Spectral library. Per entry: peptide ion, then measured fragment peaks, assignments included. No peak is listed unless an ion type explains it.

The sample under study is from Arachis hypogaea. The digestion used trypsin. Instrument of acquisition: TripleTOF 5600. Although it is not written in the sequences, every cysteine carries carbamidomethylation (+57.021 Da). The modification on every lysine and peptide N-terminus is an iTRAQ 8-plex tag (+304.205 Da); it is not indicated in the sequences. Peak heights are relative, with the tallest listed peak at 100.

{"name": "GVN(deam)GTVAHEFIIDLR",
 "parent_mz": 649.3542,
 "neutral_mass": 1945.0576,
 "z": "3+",
 "peaks": [[288.204, 100, "y2"], [110.072, 37, "immonium H"], [905.517, 28, "y7"], [175.119, 21, "y1"], [734.378, 18, "y13-H2O 2+"], [716.389, 18, "b5-H2O"], [576.335, 18, "b3"], [362.232, 18, "b1"], [776.461, 16, "y6"], [267.110, 16, "internal-HE"], [461.301, 15, "b2"], [629.397, 12, "y5"], [585.804, 12, "b9 2+"], [1113.601, 11, "y9"], [734.402, 10, "b5"], [271.176, 10, "y2-NH3"], [633.359, 10, "b4"], [904.495, 9, "b7"], [338.146, 7, "internal-AHE"], [521.783, 7, "y8 2+"], [706.401, 7, "a5"], [521.286, 6, "b8 2+"], [1042.547, 6, "y8"]]}
Estimated probability: 99%